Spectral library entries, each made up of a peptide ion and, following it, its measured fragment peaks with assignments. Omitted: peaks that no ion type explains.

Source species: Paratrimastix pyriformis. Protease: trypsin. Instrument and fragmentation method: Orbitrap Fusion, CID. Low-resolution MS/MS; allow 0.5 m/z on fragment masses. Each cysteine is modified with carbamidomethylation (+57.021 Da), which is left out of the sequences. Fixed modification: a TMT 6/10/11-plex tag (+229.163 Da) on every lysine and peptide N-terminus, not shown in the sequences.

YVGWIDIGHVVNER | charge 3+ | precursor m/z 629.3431
377.44  704 y6++; 393.26  78 b1; 405.92  375 y7++; 418.20  137 y3; 462.49  999 y8++; 517.33  958 y4; 518.35  164 y4 isotope; 519.95  250 y9++; 549.27  211 b3; 550.34  50 b3 isotope
567.35  92 b8++ or y10-H2O++; 576.42  128 y10++; 616.33  775 y5; 623.63  266 p-H2O+++; 636.06  430 b9++; 676.55  50 b10-H2O++; 685.62  618 b10++; 735.44  661 b4; 747.34  69 y13++; 753.36  348 y6
754.40  175 y6 isotope; 792.18  82 b12++; 810.49  699 y7; 848.53  194 b5; 849.49  105 b5 isotope; 856.35  99 b13++; 923.50  122 y8; 924.56  56 y8 isotope; 963.53  870 b6; 1038.65  232 y9
1039.68  136 y9 isotope; 1076.74  130 b7; 1133.80  305 b8; 1134.71  260 b8 isotope
Reliability: 0.99

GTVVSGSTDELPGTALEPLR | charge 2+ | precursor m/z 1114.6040
360.34  95 a2; 368.27  105 y3-NH3; 385.24  354 y3; 388.36  214 b2; 389.27  80 b2 isotope; 459.29  124 a3; 469.33  59 b3-H2O; 487.29  440 b3; 488.30  72 b3 isotope; 514.47  83 y4
558.33  54 a4; 586.37  355 b4; 627.34  90 y5; 673.45  230 b5; 674.47  51 b5 isotope; 698.52  94 y6; 817.48  193 b7; 818.66  61 b7 isotope; 918.53  83 b8; 935.64  89 y9-H2O
953.59  974 y9; 1015.47  68 b9-H2O; 1033.66  801 b9; 1034.60  618 b9 isotope; 1066.68  440 y10; 1067.67  339 y10 isotope; 1105.95  626 p-H2O++; 1162.60  469 b10; 1163.64  413 b10 isotope; 1177.63  88 y11-H2O
1178.79  72 y11-H2O isotope; 1195.80  716 y11; 1196.76  621 y11 isotope; 1257.73  75 b11-H2O; 1275.73  999 b11; 1276.75  523 b11 isotope; 1293.79  118 y12-NH3; 1310.86  97 y12; 1411.88  165 y13; 1555.91  126 y15
1584.84  69 b15-NH3; 1642.87  357 y16; 1714.82  55 b16; 1741.90  131 y17; 1844.02  119 b17
Reliability: 0.99

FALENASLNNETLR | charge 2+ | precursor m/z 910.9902
349.27  301 a1; 377.42  814 b1; 389.34  155 y3; 420.33  268 a2; 448.26  999 b2; 449.31  273 b2 isotope; 533.27  105 a3; 561.33  710 b3; 562.31  294 b3 isotope; 632.27  93 y5
690.44  905 b4; 691.47  427 b4 isotope; 746.30  275 y6; 747.41  103 y6 isotope; 804.52  372 b5; 847.58  107 a6; 859.40  288 y7; 860.34  120 y7 isotope; 875.47  464 b6; 944.45  100 b7-H2O
946.47  385 y8; 962.45  259 b7; 1017.58  332 y9; 1057.58  258 b8-H2O; 1075.65  205 b8; 1114.66  146 y10-NH3; 1115.65  99 y10-NH3 isotope; 1131.66  773 y10; 1189.73  182 b9; 1190.84  135 b9 isotope
1260.75  534 y11; 1373.91  457 y12; 1432.95  194 b11; 1444.86  324 y13; 1647.03  259 b13; 1647.93  160 b13 isotope
Reliability: 0.99

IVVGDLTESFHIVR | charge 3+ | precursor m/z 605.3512
175.12  48 y1; 262.66  149 y4++; 274.22  97 y2; 336.25  71 y5++; 379.73  201 y6++; 387.34  261 y3; 435.26  167 y7-H2O++; 442.30  176 b2; 444.25  95 y7++; 455.36  366 b7-H2O++
464.31  356 b7++; 494.80  274 y8++; 513.32  42 a3; 519.81  217 b8-H2O++; 524.30  665 y4; 541.41  243 b3; 551.26  324 y9++; 572.26  80 b9++; 598.35  136 b4; 599.34  571 p-H2O+++
671.37  333 y5; 672.28  61 y5 isotope; 713.39  999 b5; 736.38  49 y13++; 758.48  632 y6; 759.46  71 y6 isotope; 770.89  276 b12++; 820.53  220 b13++; 826.67  635 b6; 887.57  668 y7
909.54  99 b7-H2O; 927.59  168 b7; 988.49  376 y8; 989.44  51 y8 isotope; 1056.71  96 b8
Reliability: 0.99

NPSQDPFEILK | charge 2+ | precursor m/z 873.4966
316.40  23 a1; 344.31  153 b1; 376.31  93 y1; 489.38  85 y2; 602.42  90 y3; 656.29  61 b4; 731.46  39 y4; 754.30  27 b5-NH3; 771.44  927 b5; 840.46  43 a6
864.74  132 p-H2O++; 975.80  999 y6; 1090.71  77 y7; 1257.75  58 b9; 1305.79  21 y9; 1370.87  81 b10; 1402.99  242 y10; 1403.85  40 y10 isotope
Reliability: 0.99